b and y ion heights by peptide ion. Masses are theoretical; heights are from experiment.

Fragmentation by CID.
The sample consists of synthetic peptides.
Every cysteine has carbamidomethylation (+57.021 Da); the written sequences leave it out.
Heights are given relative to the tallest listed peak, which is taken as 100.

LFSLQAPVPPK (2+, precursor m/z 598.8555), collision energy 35
244.166 5 y2
261.160 7 b2
269.173 1 y5++
341.218 37 y3
348.192 3 b3
425.263 3 y8++
440.287 3 y4
461.276 5 b4
537.340 10 y5
542.313 13 y10++
589.334 100 b5
608.377 10 y6
660.372 7 b6
736.435 14 y7
757.424 3 b7
849.519 5 y8
856.493 27 b8
936.551 24 y9
953.545 3 b9
1050.598 4 b10
1083.620 1 y10

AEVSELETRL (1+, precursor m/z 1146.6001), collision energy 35
387.187 1 b4
389.251 24 y3
516.230 4 b5
518.293 6 y4
629.314 3 b6
631.377 29 y5
758.357 4 b7
760.420 5 y6
847.452 2 y7
859.404 3 b8
946.520 100 y8
1015.505 30 b9
1075.563 1 y9

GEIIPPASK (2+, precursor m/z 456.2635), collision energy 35
147.113 1 y1
187.071 10 b2
234.145 1 y2
250.147 1 y5++
300.155 28 b3
305.182 1 y3
306.689 1 y6++
363.231 27 y7++
402.235 1 y4
413.239 65 b4
427.753 1 y8++
499.287 100 y5
510.292 1 b5
607.345 1 b6
612.372 42 y6
678.382 1 b7
725.456 24 y7
765.414 1 b8